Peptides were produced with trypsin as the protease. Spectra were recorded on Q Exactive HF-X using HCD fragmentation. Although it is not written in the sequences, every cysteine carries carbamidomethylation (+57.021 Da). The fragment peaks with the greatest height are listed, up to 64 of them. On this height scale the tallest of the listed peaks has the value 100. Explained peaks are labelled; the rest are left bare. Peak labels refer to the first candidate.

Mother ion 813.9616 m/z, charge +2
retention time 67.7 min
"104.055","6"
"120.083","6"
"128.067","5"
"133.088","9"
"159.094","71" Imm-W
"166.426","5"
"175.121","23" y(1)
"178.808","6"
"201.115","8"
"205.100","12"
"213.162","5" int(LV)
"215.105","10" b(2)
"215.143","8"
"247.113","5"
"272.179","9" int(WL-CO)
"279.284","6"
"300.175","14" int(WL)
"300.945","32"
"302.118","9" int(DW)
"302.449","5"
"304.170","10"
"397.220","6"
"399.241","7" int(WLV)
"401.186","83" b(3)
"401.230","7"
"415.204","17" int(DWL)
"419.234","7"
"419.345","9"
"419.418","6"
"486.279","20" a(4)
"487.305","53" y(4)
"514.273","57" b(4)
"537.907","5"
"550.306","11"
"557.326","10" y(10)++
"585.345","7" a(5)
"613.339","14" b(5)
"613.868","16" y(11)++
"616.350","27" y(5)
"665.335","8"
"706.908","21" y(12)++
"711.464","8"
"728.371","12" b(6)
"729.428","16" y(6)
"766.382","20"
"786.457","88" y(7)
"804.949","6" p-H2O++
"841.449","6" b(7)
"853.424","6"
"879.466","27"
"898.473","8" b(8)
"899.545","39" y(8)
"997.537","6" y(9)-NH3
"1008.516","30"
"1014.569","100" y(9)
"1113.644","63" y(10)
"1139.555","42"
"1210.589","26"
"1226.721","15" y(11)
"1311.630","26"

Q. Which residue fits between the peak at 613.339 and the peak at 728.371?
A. A difference of 115.032 is observed; it matches aspartate (D), residue mass 115.027.

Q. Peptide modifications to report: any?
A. None.

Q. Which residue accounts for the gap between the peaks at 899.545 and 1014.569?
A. The interval measures 115.024 and matches aspartate (D), residue mass 115.027.

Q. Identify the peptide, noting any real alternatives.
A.
  VDWLVDLGIEPSKR, confident